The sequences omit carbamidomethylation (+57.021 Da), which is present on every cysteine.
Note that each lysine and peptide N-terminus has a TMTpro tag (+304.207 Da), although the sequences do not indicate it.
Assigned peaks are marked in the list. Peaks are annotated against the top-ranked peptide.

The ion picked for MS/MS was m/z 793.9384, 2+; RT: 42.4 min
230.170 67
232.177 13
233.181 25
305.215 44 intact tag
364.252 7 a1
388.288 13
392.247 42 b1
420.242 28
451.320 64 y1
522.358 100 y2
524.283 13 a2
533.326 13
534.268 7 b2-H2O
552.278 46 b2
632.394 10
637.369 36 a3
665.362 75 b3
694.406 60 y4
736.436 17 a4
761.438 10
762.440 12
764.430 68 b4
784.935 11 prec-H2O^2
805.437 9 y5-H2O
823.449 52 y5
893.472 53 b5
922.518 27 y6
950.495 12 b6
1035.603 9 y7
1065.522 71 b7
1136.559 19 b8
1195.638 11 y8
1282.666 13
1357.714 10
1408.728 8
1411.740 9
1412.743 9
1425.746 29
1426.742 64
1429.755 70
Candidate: SCLVEGDAK
Reliability: secure, 99%
Not ruled out: -
Mods: only the fixed ones; Formula: C55[13C]14H117N13[15N]4O22S; Calculated mass: 1585.8631 Da; Intensity explained: 68%; From protein: Tyrosine-protein phosphatase non-receptor type 12 (PTPN12, Q05209); Location: 342-350; Protein's organism: Homo sapiens

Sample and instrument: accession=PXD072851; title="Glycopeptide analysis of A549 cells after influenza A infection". Digestion: trypsin. The method of fragmentation was HCD.